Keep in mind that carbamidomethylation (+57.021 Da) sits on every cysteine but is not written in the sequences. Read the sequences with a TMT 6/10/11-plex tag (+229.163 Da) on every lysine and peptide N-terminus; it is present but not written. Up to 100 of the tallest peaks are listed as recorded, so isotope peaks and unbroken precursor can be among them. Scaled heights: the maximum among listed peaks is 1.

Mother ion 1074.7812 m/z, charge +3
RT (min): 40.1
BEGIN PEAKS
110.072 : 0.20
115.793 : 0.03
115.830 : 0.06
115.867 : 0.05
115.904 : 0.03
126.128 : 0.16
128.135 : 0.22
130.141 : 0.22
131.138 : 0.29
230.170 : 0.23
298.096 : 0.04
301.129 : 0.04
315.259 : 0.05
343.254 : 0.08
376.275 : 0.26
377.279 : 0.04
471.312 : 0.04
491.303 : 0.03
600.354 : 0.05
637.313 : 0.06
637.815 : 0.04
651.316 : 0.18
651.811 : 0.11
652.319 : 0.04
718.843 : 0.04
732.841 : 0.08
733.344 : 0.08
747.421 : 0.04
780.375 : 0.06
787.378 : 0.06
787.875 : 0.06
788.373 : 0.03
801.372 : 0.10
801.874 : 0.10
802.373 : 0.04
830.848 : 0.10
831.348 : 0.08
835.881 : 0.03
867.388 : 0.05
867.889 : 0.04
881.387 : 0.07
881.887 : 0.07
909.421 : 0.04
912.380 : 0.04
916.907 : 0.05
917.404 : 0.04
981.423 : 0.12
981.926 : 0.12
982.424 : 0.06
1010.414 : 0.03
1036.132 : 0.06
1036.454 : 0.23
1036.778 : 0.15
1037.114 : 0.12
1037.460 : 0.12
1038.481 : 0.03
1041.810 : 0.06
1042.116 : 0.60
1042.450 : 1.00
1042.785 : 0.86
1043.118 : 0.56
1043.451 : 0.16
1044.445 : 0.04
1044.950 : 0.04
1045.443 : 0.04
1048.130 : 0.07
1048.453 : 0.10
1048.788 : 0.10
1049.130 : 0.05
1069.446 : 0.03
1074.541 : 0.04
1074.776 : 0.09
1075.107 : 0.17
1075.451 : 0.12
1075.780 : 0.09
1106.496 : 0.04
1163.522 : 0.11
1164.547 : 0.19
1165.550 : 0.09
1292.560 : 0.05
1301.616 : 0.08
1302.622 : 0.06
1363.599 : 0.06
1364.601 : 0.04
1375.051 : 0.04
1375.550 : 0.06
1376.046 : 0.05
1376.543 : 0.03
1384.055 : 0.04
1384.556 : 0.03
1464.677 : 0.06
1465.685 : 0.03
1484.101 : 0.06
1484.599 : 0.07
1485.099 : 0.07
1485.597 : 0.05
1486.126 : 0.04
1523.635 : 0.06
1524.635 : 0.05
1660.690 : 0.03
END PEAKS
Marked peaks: 376.28 [y1] | 491.30 [y2] | 780.38 [y4] | 909.42 [y5] | 343.25 [b1] | 471.31 [b2] | 600.35 [b3] | 747.42 [b4] | 1164.55 [b7] | 1301.62 [b8] | 651.32 [b8^2] | 1464.68 [b9] | 732.84 [b9^2] | 801.37 [b10^2] | 881.39 [b11^2] | 916.91 [b12^2] | 981.42 [b13^2] | 1106.50 [y7-H3PO4] | 1163.52 [y8-H3PO4] | 1292.56 [y9-H3PO4] | 1363.60 [y10-H3PO4] | 1523.64 [y11-H3PO4] | 1660.69 [y12-H3PO4] | 830.85 [y12-H3PO4^2] | 912.38 [y13-H3PO4^2] | 1375.05 [b20-H3PO4^2] | 315.26 [a1] | 1042.12 [prec-H3PO4^3] | 1074.78 [prec^3] | 298.10 [internal HC] | 301.13 [internal HY] | 110.07 [H immonium] | 230.17 [cleaved tag] | 126.13 [tag reporter] | 128.14 [tag reporter] | 130.14 [tag reporter] | 131.14 [tag reporter] | 377.28 [y1 13C] | 651.81 [b8^2 13C] | 652.32 [b8^2 13C2] | 733.34 [b9^2 13C] | 801.87 [b10^2 13C] | 802.37 [b10^2 13C2] | 831.35 [y12-H3PO4^2 13C] | 881.89 [b11^2 13C] | 917.40 [b12^2 13C] | 981.93 [b13^2 13C] | 982.42 [b13^2 13C2] | 1042.45 [prec-H3PO4^3 13C] | 1042.79 [prec-H3PO4^3 13C2] | 1043.12 [prec-H3PO4^3 13C3] | 1075.11 [prec^3 13C] | 1165.55 [b7 13C] | 1302.62 [b8 13C] | 1364.60 [y10-H3PO4 13C] | 1375.55 [b20-H3PO4^2 13C] | 1376.05 [b20-H3PO4^2 13C2] | 1376.54 [b20-H3PO4^2 13C3] | 1465.69 [b9 13C] | 1524.64 [y11-H3PO4 13C]
Call: IQEFCEQHYHCAEGS[Phospho]QEECDK
Est. probability: 99%
Not ruled out: nothing close
PTMs: phosphorylation on S15
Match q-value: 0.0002
From protein: Tyrosine aminotransferase (Tat, Q8QZR1)
Protein positions: 434-454
Species: Mus musculus
Observed mass: 3221.322 Da
Stretches of unproven order: C5-Q7, G14-Q16, E18-C19

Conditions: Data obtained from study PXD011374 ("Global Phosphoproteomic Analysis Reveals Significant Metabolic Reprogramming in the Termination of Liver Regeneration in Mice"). The material is from Mus musculus. Experimental condition: material: liver; extract: phosphopeptides (IMAC enrichment). Digestion was done with trypsin. The mass spectrometer used was Q Exactive Plus, with HCD as the fragmentation method.